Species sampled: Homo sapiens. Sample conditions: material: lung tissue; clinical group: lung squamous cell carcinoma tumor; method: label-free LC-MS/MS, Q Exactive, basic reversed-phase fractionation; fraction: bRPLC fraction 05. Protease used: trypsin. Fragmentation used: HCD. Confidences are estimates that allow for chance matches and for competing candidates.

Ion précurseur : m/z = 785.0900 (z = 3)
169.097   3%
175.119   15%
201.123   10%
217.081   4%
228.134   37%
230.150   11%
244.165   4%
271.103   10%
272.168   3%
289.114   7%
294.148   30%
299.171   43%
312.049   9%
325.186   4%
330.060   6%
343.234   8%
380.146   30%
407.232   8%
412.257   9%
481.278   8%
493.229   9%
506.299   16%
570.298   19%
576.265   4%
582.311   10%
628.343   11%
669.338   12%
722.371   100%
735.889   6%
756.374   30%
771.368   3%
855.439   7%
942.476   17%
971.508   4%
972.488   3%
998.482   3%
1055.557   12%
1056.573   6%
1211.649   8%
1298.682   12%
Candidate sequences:
* [Carbamyl]-LAALSIEEGKSGVLSVSSGAAAHR [near certain, 99%]
Calculated mass: 2352.2397 Da
Precursor mass error: +3.6 ppm
Explained intensity: 42%
Protein: Laminin subunit alpha-4 (LAMA4, Q16363)
Position in protein: 286-309
Observed mass: 2352.248 Da
Order not fixed by the main ion series: L1-A2, S5-K10, G12-V13, G19-H23
Annotation: {"175.119": "y1", "201.123": "internal-LS", "228.134": "b2", "299.171": "b3", "412.257": "b4", "481.278": "b5-H2O", "582.311": "y6", "669.338": "y7", "756.374": "y8", "855.439": "y9", "942.476": "y10", "971.508": "y20^2+", "1055.557": "b10", "1211.649": "y13", "1298.682": "b13"}